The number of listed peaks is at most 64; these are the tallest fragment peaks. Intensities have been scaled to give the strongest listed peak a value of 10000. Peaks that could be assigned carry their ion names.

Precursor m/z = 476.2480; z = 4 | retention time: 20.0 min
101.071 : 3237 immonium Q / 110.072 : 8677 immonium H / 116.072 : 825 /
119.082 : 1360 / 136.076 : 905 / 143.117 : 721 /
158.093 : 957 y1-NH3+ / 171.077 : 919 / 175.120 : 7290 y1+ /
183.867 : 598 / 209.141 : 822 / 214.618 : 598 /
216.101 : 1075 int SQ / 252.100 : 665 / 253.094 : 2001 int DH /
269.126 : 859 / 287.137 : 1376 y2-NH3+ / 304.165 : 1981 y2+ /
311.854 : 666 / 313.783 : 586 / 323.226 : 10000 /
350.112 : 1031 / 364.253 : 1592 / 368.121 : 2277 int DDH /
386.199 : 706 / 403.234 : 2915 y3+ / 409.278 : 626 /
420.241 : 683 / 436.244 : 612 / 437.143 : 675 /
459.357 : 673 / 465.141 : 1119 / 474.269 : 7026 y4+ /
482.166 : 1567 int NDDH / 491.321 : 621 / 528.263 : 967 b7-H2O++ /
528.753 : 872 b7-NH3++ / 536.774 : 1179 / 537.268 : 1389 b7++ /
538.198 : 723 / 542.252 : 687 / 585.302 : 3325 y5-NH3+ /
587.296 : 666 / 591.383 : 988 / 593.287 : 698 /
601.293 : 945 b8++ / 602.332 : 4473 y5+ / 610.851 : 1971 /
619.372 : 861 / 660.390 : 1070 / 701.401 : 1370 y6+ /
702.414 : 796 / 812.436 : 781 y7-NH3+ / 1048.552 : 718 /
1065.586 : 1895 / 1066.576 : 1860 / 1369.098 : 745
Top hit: [TMTpro]-TNDDHVSQVQAVER
Est. probability: 0.99
Runners-up: -
PTMs: a TMTpro tag on the N-terminus
Chemical formula: C72[13C]7H129N23[15N]2O29
Precursor mass error: +3.4 ppm
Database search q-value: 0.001
Source protein: IQ motif and SEC7 domain-containing protein 2 (Iqsec2, Q5DU25)
Residues: 933-946
Species: Mus musculus

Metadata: The sample derives from Mus musculus. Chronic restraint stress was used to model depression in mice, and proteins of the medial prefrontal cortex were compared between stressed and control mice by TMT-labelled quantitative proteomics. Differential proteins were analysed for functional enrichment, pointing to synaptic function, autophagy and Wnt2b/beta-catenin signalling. Proteins were proteolysed with trypsin. Instrument used: Orbitrap Fusion Lumos.